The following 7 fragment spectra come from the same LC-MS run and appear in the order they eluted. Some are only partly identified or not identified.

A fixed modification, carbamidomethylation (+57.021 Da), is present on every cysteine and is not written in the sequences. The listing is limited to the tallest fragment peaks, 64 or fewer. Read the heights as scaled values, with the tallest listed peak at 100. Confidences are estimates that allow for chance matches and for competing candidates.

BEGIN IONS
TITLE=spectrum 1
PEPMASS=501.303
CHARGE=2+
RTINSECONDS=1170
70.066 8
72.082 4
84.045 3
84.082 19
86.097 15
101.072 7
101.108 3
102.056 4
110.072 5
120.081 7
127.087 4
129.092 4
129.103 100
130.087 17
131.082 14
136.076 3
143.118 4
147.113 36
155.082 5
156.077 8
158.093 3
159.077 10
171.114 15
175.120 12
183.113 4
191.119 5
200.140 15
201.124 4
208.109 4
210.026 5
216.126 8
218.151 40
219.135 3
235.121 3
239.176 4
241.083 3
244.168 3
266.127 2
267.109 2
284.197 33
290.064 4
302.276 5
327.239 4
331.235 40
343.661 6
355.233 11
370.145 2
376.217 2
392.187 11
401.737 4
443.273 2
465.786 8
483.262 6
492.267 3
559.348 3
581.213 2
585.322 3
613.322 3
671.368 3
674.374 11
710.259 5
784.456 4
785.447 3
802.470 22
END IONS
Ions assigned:
| m/z | ion |
|---|---|
| 147.113 | y1 |
| 218.151 | y2 |
| 331.235 | y3 |
| 559.348 | y5 |
| 674.374 | y6 |
| 802.470 | y7 |
| 401.737 | y7^2 |
| 465.786 | y8^2 |
| 200.140 | b2 |
| 671.368 | b6 |
| 784.456 | b7 |
| 129.103 | y1-18 |
| 130.087 | y1-17 |
| 201.124 | y2-17 |
| 785.447 | y7-17 |
| 183.113 | b2-17 |
| 84.082 | immonium K-17 |
| 86.097 | immonium L/I |
| 101.108 | immonium K |
Match: AKKDLDLAK
Probability: 95%
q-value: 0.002 | Observed mass: 1000.591 Da

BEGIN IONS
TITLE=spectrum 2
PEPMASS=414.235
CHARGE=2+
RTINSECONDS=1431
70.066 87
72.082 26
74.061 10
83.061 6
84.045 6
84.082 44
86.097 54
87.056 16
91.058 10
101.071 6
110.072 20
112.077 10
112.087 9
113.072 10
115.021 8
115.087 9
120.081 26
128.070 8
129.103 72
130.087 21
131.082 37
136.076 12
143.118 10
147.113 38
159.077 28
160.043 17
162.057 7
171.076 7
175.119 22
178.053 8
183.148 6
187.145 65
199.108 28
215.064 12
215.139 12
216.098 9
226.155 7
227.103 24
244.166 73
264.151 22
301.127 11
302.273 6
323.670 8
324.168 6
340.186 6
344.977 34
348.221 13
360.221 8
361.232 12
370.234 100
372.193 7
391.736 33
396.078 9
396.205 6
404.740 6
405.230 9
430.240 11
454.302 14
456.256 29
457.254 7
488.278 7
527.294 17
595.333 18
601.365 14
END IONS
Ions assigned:
| m/z | ion |
|---|---|
| 147.113 | y1 |
| 244.166 | y2 |
| 454.302 | y4 |
| 159.077 | b2 |
| 129.103 | y1-18 |
| 130.087 | y1-17 |
| 226.155 | y2-18 |
| 131.082 | a2 |
| 405.230 | parent-18^2 |
| 70.066 | immonium P |
| 74.061 | immonium T |
| 84.082 | immonium K-17 |
| 86.097 | immonium L/I |
| 87.056 | immonium N |
Match: ASNTPIPK
Probability: 55%
Observed mass: 826.455 Da

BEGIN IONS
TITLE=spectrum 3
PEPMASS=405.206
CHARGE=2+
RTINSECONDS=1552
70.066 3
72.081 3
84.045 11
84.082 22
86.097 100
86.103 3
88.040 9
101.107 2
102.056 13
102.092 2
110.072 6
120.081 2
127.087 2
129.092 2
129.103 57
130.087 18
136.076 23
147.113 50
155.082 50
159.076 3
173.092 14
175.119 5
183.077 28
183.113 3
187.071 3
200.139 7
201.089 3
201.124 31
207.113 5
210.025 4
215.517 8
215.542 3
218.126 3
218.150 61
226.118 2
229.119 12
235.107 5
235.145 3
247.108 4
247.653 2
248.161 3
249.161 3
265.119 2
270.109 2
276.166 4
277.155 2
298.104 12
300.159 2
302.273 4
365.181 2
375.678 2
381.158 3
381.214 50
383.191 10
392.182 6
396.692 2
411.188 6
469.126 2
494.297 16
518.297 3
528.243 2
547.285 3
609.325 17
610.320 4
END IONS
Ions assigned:
| m/z | ion |
|---|---|
| 147.113 | y1 |
| 218.150 | y2 |
| 381.214 | y3 |
| 494.297 | y4 |
| 247.653 | y4^2 |
| 609.325 | y5 |
| 201.089 | b2 |
| 129.103 | y1-18 |
| 130.087 | y1-17 |
| 200.139 | y2-18 |
| 201.124 | y2-17 |
| 183.077 | b2-18 |
| 298.104 | b3-18 |
| 411.188 | b4-18 |
| 102.056 | a1 |
| 173.092 | a2 |
| 396.692 | parent-17^2 |
| 159.076 | int. AD-28 |
| 187.071 | int. AD |
| 207.113 | int. YA-28 |
| 229.119 | int. DL |
| 235.107 | int. YA |
| 249.161 | int. LY-28 |
| 277.155 | int. LY |
| 300.159 | int. ADL |
| 392.182 | int. DLY |
| 84.045 | immonium E-18 |
| 84.082 | immonium K-17 |
| 86.097 | immonium L/I |
| 88.040 | immonium D |
| 101.107 | immonium K |
| 136.076 | immonium Y |
Match: EADLYAK
Probability: 80%
Observed mass: 808.397 Da

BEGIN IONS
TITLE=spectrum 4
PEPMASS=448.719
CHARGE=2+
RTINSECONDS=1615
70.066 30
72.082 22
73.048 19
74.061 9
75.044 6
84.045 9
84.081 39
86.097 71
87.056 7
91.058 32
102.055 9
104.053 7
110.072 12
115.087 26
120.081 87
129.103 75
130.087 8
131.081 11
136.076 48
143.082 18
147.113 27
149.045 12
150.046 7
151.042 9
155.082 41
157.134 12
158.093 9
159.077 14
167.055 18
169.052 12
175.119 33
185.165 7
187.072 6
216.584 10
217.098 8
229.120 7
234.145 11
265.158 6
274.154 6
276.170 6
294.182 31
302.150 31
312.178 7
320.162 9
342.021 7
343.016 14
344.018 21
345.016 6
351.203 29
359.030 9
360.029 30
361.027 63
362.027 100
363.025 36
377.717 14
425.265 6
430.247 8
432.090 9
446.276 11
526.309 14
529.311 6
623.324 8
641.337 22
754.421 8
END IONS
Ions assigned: none made
Match: unidentified
Observed mass: 895.423 Da

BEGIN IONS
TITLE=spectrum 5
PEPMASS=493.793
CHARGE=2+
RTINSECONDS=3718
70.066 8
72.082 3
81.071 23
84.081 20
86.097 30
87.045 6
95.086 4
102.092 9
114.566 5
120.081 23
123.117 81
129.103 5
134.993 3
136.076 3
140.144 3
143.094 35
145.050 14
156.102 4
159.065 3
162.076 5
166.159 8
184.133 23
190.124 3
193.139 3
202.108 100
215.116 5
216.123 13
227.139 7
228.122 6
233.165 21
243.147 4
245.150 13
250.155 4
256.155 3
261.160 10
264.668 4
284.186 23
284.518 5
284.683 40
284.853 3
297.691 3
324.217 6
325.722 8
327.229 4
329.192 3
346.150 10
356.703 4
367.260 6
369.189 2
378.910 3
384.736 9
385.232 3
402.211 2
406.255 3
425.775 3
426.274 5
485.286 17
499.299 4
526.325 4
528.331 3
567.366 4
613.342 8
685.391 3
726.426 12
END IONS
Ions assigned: none made
Match: no peptide assigned
Observed mass: 985.571 Da

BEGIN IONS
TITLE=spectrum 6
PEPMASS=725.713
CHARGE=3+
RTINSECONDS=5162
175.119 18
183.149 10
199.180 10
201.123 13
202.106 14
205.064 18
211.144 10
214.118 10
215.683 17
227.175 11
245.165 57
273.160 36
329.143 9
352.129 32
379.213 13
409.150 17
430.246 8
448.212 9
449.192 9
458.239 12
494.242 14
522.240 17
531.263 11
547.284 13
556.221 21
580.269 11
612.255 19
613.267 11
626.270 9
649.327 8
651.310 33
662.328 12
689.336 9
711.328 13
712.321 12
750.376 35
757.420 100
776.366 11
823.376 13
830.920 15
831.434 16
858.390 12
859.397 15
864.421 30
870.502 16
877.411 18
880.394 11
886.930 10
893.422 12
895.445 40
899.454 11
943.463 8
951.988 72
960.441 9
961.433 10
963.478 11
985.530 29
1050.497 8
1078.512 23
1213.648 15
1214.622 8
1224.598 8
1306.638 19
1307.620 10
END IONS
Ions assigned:
| m/z | ion |
|---|---|
| 175.119 | y1 |
| 531.263 | y4 |
| 689.336 | y6 |
| 1050.497 | y9 |
| 899.454 | b9 |
Match: RDSAVALEGLLFDVSAPCVR
Probability: 55%
Observed mass: 2174.117 Da

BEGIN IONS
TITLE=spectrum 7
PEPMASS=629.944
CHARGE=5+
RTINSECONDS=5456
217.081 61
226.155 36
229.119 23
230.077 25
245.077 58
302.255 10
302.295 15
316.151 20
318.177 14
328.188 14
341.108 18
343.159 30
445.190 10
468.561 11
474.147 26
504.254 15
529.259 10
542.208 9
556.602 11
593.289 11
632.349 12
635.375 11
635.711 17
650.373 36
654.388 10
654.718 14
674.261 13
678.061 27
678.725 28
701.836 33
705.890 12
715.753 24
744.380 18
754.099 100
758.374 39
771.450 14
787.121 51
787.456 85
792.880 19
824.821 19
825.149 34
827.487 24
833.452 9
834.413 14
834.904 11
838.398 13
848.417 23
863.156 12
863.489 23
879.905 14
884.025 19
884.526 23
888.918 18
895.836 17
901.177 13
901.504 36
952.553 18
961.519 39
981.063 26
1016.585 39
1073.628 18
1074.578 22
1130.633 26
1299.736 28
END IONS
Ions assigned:
| m/z | ion |
|---|---|
| 318.177 | y4 |
| 504.254 | y5 |
| 632.349 | y6 |
| 848.417 | y8 |
| 961.519 | y9 |
| 1074.578 | y10 |
| 1299.736 | y12 |
| 650.373 | y12^2 |
| 827.487 | y15^2 |
| 884.025 | y16^2 |
| 952.553 | y17^2 |
| 635.375 | y17^3 |
| 981.063 | y18^2 |
| 654.388 | y18^3 |
| 1016.585 | y19^2 |
| 678.061 | y19^3 |
| 715.753 | y20^3 |
| 1130.633 | y21^2 |
| 754.099 | y21^3 |
| 787.121 | y22^3 |
| 824.821 | y23^3 |
| 863.156 | y24^3 |
| 901.177 | y25^3 |
| 316.151 | b3 |
| 445.190 | b4 |
| 674.261 | b6 |
| 744.380 | y7-17 |
| 705.890 | y13-17^2 |
| 542.208 | b5-17 |
| 217.081 | int. SE |
| 226.155 | int. PK |
| 229.119 | int. LD |
| 230.077 | int. ND |
| 245.077 | int. DE |
| 328.188 | int. DLV |
| 343.159 | int. NDL |
| 474.147 | int. DEND |
| 635.711 | y17^3 isotope |
| 654.718 | y18^3 isotope |
| 787.456 | y22^3 isotope |
| 825.149 | y23^3 isotope |
| 863.489 | y24^3 isotope |
| 884.526 | y16^2 isotope |
| 901.504 | y25^3 isotope |
Match: SLDENDLVDIAGHILLQPKILSEKWGGGK
Probability: 99%
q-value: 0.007 | Observed mass: 3144.684 Da

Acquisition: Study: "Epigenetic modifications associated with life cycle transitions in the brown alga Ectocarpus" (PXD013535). Material from Ectocarpus siliculosus was analysed. The digestion used trypsin. Fragment spectra were generated by HCD and measured on Q Exactive HF-X.